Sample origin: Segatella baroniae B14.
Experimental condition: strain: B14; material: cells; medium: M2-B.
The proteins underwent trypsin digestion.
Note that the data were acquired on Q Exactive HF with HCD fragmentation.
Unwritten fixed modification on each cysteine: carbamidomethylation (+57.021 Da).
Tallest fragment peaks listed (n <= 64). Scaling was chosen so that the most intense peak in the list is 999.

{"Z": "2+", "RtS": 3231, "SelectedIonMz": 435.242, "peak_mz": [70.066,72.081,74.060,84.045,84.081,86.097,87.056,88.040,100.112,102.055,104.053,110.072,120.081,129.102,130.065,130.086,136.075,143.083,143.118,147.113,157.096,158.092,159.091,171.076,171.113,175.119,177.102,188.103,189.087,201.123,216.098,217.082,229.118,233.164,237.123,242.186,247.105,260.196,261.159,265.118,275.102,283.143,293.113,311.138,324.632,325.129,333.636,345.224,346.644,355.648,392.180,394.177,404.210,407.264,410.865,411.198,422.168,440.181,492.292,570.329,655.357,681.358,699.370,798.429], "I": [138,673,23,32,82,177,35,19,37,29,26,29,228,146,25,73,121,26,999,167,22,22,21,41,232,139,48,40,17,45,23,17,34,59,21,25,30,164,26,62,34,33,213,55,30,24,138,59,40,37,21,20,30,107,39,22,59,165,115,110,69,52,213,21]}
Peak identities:
| m/z | ion |
|---|---|
| 147.113 | y1 |
| 260.196 | y2 |
| 407.264 | y3 |
| 570.329 | y4 |
| 699.370 | y5 |
| 171.113 | b2 |
| 129.102 | y1-H2O |
| 130.086 | y1-NH3 |
| 242.186 | y2-H2O |
| 681.358 | y5-H2O |
| 143.118 | a2 |
| 201.123 | int(VE-CO) |
| 229.118 | int(VE) |
| 233.164 | int(FI-CO) |
| 261.159 | int(FI) |
| 265.118 | int(EY-CO) |
| 275.102 | int(EY-H2O) |
| 283.143 | int(YF-CO) |
| 293.113 | int(EY) |
| 311.138 | int(YF) |
| 392.180 | int(VEY) |
| 422.168 | int(EYF-H2O) |
| 440.181 | int(EYF) |
| 72.081 | immonium V |
| 84.045 | immonium E-H2O |
| 84.081 | immonium K-NH3 |
| 86.097 | immonium L/I |
| 102.055 | immonium E |
| 120.081 | immonium F |
| 136.075 | immonium Y |
Candidate: AVEYFIK
Estimated confidence: 99%
Mods: none | Molecular formula: C43H64N8O11 | Theoretical neutral mass: 868.4695 Da | Bonds covered: 5 of 6 | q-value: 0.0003 | From protein: Adenylosuccinate lyase (purB, D8DZV1) | Species: Segatella baroniae | Order taken from the database: A1-V2